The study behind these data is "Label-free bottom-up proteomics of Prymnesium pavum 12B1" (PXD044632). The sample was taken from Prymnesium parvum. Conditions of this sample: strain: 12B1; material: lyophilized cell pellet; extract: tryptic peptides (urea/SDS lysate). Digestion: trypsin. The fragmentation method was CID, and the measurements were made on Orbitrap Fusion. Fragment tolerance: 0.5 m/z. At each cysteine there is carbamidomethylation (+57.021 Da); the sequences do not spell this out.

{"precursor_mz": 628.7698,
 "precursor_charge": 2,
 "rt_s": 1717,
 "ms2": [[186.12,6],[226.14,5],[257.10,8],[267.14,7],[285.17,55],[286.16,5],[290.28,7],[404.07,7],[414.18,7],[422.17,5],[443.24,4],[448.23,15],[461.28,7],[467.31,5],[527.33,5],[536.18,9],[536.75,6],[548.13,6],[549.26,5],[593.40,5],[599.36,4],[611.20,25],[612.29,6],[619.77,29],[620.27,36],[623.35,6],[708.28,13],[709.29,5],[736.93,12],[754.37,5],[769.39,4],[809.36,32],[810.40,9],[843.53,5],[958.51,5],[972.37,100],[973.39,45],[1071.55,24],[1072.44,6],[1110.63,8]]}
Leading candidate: NAVYTCSGPCK [secure, 99%]
Theoretical neutral mass: 1255.5325 Da | Error: -6.0 ppm | Cleavages seen: 8 of 10 | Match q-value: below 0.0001 | Protein match: Uncharacterized protein (AB1Y20_011128, A0AB34IKY5) | Neutral mass: 1255.525 Da
Interpreted peaks:
186.12  b2
257.10  a3
267.14  b3-H2O
285.17  b3
290.28  y2-NH3
404.07  y3
443.24  y4-H2O
448.23  b4
461.28  y4
527.33  y9-H2O++
536.18  y9++
548.13  y5
549.26  b5
619.77  precursor-H2O++
708.28  y6
709.29  b6
809.36  y7
810.40  y7 isotope
972.37  y8
973.39  y8 isotope
1071.55  y9
1072.44  y9 isotope
1110.63  b10